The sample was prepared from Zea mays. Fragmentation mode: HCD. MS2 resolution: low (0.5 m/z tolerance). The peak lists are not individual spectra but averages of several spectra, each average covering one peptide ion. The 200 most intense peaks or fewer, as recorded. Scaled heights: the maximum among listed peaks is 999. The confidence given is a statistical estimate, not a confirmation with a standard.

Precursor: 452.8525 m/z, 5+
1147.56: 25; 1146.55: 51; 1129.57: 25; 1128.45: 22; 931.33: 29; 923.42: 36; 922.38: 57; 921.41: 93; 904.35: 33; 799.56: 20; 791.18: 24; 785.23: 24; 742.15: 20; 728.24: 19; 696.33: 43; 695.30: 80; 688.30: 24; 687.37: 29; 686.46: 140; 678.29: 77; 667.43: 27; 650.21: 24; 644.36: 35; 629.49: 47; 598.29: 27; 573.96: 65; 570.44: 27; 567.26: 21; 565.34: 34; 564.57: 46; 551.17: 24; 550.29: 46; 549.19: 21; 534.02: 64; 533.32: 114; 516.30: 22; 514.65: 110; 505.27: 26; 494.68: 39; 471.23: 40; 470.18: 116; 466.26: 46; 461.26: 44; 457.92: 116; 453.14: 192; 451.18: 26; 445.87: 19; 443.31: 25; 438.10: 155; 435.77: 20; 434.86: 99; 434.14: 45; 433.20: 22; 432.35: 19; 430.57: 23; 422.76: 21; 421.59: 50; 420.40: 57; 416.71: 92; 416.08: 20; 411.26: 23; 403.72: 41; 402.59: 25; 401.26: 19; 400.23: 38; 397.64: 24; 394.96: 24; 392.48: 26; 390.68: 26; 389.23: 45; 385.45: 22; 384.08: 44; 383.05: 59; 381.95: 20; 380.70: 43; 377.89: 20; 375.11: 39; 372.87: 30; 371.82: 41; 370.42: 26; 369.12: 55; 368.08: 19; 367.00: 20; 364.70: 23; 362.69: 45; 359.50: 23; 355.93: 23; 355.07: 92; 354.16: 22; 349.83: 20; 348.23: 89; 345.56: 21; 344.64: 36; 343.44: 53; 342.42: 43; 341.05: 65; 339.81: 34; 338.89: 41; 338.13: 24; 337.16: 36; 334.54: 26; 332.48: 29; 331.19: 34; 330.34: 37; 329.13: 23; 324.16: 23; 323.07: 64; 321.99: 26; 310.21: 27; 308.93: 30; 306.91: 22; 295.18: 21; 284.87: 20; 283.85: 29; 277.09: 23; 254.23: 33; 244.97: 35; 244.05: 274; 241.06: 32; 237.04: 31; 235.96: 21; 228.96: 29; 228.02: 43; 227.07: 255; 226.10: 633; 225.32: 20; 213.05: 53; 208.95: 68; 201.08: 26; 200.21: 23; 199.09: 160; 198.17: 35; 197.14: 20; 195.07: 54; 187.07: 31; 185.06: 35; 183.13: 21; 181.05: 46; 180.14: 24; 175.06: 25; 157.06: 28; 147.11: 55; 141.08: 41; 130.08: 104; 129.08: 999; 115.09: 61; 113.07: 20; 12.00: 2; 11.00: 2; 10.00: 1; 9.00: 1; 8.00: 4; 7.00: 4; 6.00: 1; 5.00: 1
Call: PKPDPKPEPQPKPEPKPEPK, 0.99
PTMs: none; Chemical formula: C104H166N26O30; Theoretical neutral mass: 2259.2263 Da; Share of listed intensity explained: 40%
Fragment ions:
147.11 y(1)
244.05 y(2)
470.18 y(4)
598.29 y(5)
695.30 y(6)
348.23 y(6)^2+
921.41 y(8)
1146.55 y(10)
686.46 y(12)^2+
457.92 y(12)^3+
533.32 y(14)^3+
226.10 b(2)
438.10 b(4)
129.08 y(1)-H2O
355.07 y(3)-H2O
355.93 y(3)-H2O iso1
471.23 y(4) iso1
696.33 y(6) iso1
922.38 y(8) iso1
1147.56 y(10) iso1